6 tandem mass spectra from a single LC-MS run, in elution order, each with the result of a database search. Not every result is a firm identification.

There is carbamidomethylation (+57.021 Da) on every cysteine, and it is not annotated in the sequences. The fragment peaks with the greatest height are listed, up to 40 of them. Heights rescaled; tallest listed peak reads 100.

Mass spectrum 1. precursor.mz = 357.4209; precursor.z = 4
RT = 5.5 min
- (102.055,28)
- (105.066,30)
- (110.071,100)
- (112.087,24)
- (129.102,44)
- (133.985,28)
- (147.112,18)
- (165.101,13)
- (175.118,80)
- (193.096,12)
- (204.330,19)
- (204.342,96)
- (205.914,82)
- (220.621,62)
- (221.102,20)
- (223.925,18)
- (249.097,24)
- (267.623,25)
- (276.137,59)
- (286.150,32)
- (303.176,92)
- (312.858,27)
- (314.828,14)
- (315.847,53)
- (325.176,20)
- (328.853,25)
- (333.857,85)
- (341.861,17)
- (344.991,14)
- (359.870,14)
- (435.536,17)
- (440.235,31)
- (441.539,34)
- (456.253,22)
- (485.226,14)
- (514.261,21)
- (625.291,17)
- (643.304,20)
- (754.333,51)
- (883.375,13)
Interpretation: SQELREDEHQR, 90%
Precursor neutral mass: 1425.654 Da
Matched peaks:
y1	175.118
y2	303.176
y3	440.235
y3²⁺	220.621
y7²⁺	485.226
y2-NH3	286.150
y4-H2O²⁺	276.137
int(LRED)	514.261
imm(E)	102.055
imm(H)	110.071
imm(R-NH3)	112.087

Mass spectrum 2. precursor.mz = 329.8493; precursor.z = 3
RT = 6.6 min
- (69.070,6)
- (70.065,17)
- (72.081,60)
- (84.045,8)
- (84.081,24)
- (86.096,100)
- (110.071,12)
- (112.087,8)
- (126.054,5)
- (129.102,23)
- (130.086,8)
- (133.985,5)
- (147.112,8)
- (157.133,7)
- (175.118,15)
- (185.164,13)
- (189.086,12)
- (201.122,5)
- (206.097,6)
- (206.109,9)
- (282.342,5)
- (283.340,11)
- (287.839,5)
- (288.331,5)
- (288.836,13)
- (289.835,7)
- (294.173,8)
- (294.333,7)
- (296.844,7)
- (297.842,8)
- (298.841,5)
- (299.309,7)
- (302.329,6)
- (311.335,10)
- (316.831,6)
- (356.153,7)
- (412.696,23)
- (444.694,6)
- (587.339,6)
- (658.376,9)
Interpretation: SEIAHRFK, 90%
Protein's organism: Bos taurus; Precursor neutral mass: 986.526 Da
Matched peaks:
y1	147.112
y4	587.339
y4²⁺	294.173
y5	658.376
y1-H2O	129.102
y1-NH3	130.086
a2	189.086
imm(E-H2O)	84.045
imm(K-NH3)	84.081
imm(L/I)	86.096
imm(H)	110.071
imm(R-NH3)	112.087

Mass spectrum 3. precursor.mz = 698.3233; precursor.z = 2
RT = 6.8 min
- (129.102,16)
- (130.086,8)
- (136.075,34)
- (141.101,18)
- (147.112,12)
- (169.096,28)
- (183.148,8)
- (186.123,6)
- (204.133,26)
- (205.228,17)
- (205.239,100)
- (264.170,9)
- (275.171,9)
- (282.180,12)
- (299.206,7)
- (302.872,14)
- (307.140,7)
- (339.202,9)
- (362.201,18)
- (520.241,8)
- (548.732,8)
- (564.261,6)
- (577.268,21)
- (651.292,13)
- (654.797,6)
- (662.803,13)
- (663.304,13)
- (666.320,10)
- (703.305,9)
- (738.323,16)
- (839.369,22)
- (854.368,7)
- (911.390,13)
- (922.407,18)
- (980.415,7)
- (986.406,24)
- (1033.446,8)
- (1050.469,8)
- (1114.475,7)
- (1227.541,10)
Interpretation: APLQM[+15.9949]TSSSDSAGK, 99%
Protein's organism: Mus musculus; Precursor neutral mass: 1394.632 Da
Matched peaks:
y1	147.112
y2	204.133
y3	275.171
y4	362.201
y6	564.261
y7	651.292
y8	738.323
y9	839.369
y10	986.406
y12	1227.541
y13²⁺	662.803
b2	169.096
b3	282.180
y1-H2O	129.102
y1-NH3	130.086
y2-H2O	186.123
y10-CH4SO	922.407
y11-CH4SO	1050.469
y11-H2O²⁺	548.732
b3-H2O	264.170
a2	141.101
p-CH4SO²⁺	666.320
int(PLQ)	339.202
y13²⁺+i	663.304

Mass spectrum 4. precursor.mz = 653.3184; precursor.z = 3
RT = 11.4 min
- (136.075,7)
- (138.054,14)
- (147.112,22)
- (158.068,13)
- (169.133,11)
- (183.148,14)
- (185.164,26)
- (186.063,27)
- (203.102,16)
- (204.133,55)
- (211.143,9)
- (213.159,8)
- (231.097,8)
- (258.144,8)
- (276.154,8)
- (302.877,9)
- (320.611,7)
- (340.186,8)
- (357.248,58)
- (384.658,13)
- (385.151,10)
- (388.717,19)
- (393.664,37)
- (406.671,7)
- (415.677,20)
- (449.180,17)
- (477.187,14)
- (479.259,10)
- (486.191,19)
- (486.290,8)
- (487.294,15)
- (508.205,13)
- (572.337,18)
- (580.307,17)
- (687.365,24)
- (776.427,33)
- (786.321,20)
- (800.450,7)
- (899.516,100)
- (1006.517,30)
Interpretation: no confident match
Precursor neutral mass: 1956.933 Da

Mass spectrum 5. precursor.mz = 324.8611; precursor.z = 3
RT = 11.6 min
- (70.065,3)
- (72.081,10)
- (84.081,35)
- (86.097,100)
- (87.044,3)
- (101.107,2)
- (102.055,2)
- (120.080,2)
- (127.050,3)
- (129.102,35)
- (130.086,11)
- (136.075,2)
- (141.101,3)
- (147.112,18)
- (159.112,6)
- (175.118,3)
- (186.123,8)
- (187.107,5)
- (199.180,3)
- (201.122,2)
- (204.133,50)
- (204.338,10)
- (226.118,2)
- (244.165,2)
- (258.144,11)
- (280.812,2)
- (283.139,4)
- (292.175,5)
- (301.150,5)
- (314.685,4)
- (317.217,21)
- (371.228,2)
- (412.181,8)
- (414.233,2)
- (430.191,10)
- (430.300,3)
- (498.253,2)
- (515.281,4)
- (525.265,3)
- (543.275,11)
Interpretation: GDKELLIGK, 99%
Precursor neutral mass: 971.561 Da
Matched peaks:
y1	147.112
y2	204.133
y3	317.217
y3²⁺	159.112
y4	430.300
b3	301.150
b4	430.191
b5	543.275
y1-H2O	129.102
y1-NH3	130.086
y2-H2O	186.123
y2-NH3	187.107
b3-H2O	283.139
b4-H2O	412.181
b5-H2O	525.265
a5	515.281
int(KE)	258.144
int(KEL)	371.228
imm(K-NH3)	84.081
imm(L/I)	86.097
imm(K)	101.107
imm(E)	102.055

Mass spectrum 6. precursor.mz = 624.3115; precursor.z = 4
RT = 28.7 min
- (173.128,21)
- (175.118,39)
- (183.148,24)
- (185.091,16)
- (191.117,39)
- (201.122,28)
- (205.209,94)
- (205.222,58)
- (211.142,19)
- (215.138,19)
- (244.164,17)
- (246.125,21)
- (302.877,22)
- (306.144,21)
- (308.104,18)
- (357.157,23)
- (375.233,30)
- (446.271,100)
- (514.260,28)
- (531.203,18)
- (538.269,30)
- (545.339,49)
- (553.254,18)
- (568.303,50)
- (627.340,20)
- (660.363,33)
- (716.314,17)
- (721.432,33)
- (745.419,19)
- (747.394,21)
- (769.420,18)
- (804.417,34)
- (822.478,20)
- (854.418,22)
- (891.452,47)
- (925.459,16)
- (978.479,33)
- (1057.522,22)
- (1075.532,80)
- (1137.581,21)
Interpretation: VASGQALAAFCLTEPSSGSDVASIR, 99%
Protein's organism: Mus musculus; Precursor neutral mass: 2493.217 Da
Matched peaks:
y1	175.118
y3	375.233
y4	446.271
y5	545.339
y6	660.363
y7	747.394
y8	804.417
y9	891.452
y10	978.479
y11	1075.532
y11²⁺	538.269
b6	514.260
b7	627.340
b9	769.420
y11-H2O	1057.522
int(SI-CO)	173.128
int(PS)	185.091
int(SI)	201.122
int(LT)	215.138
int(FC)	308.104
int(PSSGSD)	531.203

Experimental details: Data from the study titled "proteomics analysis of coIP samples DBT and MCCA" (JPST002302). Taxon: Mus musculus. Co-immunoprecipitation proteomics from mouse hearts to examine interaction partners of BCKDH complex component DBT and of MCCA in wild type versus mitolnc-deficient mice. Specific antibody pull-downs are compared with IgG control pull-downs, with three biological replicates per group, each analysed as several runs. Digestion: trypsin. The fragmentation method was HCD, and the measurements were made on Q Exactive.